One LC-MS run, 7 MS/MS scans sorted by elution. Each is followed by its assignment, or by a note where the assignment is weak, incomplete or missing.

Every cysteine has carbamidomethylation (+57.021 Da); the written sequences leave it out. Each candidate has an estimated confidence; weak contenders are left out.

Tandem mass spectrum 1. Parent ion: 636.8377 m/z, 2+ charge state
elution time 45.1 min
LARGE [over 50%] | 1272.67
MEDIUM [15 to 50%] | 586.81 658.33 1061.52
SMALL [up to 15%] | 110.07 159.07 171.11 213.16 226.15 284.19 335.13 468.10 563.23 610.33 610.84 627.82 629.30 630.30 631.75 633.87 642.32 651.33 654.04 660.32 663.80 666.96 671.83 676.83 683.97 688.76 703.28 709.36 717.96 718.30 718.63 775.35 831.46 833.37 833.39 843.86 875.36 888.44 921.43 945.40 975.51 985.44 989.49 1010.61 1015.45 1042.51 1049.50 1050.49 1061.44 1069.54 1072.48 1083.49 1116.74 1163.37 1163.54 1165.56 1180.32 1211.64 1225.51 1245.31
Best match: IVATIEEPSEGK (confidence 0.90)
Bonds covered: 5 of 11
Labelled peaks: p (1272.67) | y9 (989.49) | b2 (213.16) | y7 (775.35) | y8 (888.44) | y10-H2O (1042.51) | b10 (1069.54) | b3 (284.19)

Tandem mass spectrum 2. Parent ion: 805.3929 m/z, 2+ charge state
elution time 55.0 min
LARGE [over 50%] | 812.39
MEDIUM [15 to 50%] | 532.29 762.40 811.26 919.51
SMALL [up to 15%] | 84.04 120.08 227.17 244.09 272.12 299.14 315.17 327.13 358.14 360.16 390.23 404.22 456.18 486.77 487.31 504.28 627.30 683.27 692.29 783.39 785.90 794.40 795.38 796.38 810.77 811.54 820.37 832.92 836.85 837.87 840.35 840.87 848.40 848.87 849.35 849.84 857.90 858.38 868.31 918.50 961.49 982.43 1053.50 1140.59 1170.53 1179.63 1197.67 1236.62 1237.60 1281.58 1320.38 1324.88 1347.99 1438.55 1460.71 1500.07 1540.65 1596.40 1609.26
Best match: DAGVDSFGVGTSIASAR (confidence 0.90)
Bonds covered: 4 of 16
Labelled peaks: y8 (762.40) | y10 (918.50) | p-H2O++ (796.38) | b3 (244.09) | b9 (848.40) | y4 (404.22) | b7 (692.29)

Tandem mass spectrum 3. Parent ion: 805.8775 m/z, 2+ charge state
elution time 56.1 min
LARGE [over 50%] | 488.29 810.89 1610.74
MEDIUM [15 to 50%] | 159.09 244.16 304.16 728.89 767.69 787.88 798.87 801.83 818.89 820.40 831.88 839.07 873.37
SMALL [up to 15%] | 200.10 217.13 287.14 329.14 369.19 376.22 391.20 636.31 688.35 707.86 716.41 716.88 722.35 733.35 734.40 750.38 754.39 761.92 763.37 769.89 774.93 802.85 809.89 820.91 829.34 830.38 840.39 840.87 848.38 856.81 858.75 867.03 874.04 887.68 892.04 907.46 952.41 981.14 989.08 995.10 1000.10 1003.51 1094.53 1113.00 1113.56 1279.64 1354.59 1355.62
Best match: AQEIMEAFQDDSVK (confidence 0.60)
Labelled peaks: p (1610.74) | y7-H2O (820.40) | b3 (329.14) | b2 (200.10)

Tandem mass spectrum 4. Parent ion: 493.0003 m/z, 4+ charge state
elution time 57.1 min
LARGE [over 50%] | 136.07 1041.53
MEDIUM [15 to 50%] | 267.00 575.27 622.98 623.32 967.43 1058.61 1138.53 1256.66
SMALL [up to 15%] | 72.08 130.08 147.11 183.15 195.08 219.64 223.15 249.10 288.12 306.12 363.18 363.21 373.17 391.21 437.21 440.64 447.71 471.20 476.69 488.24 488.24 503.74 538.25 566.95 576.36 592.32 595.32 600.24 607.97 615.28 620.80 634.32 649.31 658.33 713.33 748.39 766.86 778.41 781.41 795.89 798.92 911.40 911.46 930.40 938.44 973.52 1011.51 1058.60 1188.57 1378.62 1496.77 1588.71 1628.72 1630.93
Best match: NAGDHSEISVQLPGEIFR (confidence 0.60)
Labelled peaks: b11 (1138.53) | y9 (1058.60) | b9 (911.40)

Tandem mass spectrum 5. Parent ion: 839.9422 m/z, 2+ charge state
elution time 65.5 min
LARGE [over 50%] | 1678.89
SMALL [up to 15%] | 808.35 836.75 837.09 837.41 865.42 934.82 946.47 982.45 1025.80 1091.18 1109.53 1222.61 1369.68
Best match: IPVFLYSDAALAENR (confidence 0.90)
Bonds covered: 4 of 14
Labelled peaks: p (1678.89) | y10 (1109.53) | y12 (1369.68) | y11 (1222.61) | y9 (946.47)

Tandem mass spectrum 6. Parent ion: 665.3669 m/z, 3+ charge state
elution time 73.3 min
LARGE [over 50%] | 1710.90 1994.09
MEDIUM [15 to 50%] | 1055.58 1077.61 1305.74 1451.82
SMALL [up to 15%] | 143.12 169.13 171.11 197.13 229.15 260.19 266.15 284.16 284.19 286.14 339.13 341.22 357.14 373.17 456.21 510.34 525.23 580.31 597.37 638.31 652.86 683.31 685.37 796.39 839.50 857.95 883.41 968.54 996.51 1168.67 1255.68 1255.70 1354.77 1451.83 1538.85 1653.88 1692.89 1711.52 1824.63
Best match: GLIGDSPVSISELESHILK (confidence 0.99)
Bonds covered: 14 of 18
Labelled peaks: y16 (1710.90) | p (1994.09) | y9 (1055.58) | y13 (1451.82) | y15 (1653.88) | a2 (143.12) | y14 (1538.85) | y10 (1168.67) | b3 (284.19) | b2 (171.11) | y7 (839.50) | y5 (597.37) | y16-H2O (1692.89) | y4 (510.34) | internal SPV (284.16) | y8 (968.54) | y12 (1354.77) | b4 (341.22) | internal SPV-H2O (266.15) | y2 (260.19) | y11 (1255.68) | internal GDSP (357.14)

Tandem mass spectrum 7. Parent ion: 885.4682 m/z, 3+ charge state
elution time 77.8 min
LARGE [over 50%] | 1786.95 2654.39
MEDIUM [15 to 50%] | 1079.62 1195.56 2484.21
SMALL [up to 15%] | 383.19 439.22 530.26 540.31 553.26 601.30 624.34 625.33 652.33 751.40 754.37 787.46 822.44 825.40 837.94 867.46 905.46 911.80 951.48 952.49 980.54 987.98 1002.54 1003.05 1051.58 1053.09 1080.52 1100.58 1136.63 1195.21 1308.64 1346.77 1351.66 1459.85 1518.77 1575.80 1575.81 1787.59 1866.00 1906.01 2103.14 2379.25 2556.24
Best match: IGNPLESGVLVGPLIDEEAVVNYEK (confidence 0.99)
Bonds covered: 15 of 24
Labelled peaks: p (2654.39) | b11 (1079.62) | y10 (1195.56) | y14 (1575.80) | y13 (1518.77) | b9 (867.46) | b12 (1136.63) | y4 (553.26) | y5 (652.33) | b10 (980.54) | b15 (1459.85) | y11 (1308.64) | y7 (822.44) | y6 (751.40) | y9 (1080.52) | y8 (951.48) | b6 (624.34) | y3 (439.22) | b14 (1346.77) | y15++ (837.94) | b23 (2379.25)

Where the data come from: The material is from Cuniculiplasma divulgatum. Cells bead-beaten in ammonium bicarbonate with protease inhibitors; RapiGest denaturation, DTT/iodoacetamide, overnight trypsin digestion; glycophosphorylase B standard spiked; nanoACQUITY UPLC with SYNAPT G2-Si label-free quantification. Recorded for this sample: strain: S5 (JCM 30642T); material: cells; medium: modified DSMZ medium 88. Proteins were digested with trypsin.